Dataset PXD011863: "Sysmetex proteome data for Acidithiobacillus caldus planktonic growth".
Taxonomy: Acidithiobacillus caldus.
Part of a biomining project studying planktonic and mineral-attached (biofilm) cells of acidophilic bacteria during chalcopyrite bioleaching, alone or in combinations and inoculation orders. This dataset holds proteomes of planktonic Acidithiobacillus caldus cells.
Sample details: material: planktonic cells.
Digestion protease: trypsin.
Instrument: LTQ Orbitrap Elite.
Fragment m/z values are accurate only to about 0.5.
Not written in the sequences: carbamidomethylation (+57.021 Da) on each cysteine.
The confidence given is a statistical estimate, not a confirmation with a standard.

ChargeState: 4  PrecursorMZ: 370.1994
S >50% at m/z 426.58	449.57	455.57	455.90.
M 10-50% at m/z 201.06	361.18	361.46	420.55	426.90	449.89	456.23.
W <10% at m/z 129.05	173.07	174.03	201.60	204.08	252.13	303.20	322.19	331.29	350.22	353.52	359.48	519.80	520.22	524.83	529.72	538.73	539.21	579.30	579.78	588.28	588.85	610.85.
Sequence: LSGGDHLHTGTVVGK, secure, 99%
Molecular formula: C63H104N20O21
Monoisotopic mass: 1476.7685 Da
Precursor mass error: +0.0 ppm
Intensity explained: 35%
Bonds covered: 9 of 14
Protein match: Ribulose bisphosphate carboxylase large chain (cbbL, A0A1E7YS71)
Residues whose order the peaks leave open: G4-D5, L7-H8, T9-T11, G14-K15
Identified fragments: 204.08: y2 +GK; 303.20: y3 +V; 331.29: y7++; 456.23: y9++ +LH; 524.83: y10++ +H; 610.85: y12++ +GD; 426.58: y13+++ +G; 455.90: y14+++ +S; 201.06: b2 +LS; 538.73: b11++; 588.28: b12++ +V; 529.72: b11-H2O++; 579.30: b12-H2O++; 173.07: a2